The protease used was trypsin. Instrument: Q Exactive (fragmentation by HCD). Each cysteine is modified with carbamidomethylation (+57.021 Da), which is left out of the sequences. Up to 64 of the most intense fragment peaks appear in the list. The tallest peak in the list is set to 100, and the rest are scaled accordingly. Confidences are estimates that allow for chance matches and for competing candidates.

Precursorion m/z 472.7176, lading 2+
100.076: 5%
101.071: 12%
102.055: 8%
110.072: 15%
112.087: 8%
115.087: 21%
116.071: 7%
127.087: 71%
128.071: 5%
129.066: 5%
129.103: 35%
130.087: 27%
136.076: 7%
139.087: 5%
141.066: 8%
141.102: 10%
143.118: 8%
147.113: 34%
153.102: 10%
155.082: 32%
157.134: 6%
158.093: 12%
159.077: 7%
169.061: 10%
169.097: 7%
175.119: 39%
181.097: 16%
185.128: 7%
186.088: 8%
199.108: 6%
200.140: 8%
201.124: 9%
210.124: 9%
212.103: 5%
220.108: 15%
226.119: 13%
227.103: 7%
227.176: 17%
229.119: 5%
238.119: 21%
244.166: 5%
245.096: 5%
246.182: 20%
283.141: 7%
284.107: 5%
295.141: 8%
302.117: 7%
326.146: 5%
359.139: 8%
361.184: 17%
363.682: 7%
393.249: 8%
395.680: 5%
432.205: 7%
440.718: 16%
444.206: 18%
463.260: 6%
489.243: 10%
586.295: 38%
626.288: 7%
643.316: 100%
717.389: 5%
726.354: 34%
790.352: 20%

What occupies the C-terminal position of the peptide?
R, arginine.

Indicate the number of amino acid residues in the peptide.
Residues: 9.

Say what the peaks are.
immonium Q	101.071
immonium E	102.055
immonium R-NH3	112.087
a2	127.087
b2	155.082
y1-NH3	158.093
y1	175.119
int. QG	186.088
int. PQ	226.119
b3-CH4SO	238.119
int. PM(ox)	245.096
int. GPQ	283.141
b3-H2O	284.107
b4-CH4SO	295.141
b3	302.117
b4	359.139
y3	361.184
y7-CH4SO++	363.682
y7++	395.680
parent-CH4SO++	440.718
y8++	444.206
y4	489.243
y5	586.295
y6-NH3	626.288
y6	643.316
y7-CH4SO	726.354
y7	790.352

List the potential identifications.
GPM(ox)GPQGER, 0.99

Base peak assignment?
The m/z 643.316 peak is y6, meaning the last 6 residues (GPQGER), charge 1+.